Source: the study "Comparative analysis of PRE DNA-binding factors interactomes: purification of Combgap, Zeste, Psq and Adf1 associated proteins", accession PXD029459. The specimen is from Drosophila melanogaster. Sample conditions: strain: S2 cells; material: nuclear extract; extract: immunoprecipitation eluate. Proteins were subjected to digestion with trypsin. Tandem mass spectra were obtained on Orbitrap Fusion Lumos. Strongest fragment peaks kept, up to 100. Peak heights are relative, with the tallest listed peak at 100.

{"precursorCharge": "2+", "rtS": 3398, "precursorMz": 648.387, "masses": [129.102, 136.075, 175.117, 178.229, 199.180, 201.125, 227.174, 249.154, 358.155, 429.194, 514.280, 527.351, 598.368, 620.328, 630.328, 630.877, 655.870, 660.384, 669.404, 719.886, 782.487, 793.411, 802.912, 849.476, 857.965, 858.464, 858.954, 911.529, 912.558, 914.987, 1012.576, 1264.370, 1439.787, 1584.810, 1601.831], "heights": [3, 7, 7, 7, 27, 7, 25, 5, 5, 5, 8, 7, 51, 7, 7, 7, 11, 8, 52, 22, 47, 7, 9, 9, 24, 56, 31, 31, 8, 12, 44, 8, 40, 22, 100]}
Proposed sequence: LGLTELAPNVIR
Probability: 0.99
Mods: none
Explained intensity: 32%
Order taken from the database: L1-L3, P8-I11
Fragment assignments: y(1) +R at 175.117, y(5) at 598.368, y(6) +A at 669.404, y(7) +L at 782.487, y(8) +E at 911.529, y(9) +T at 1012.576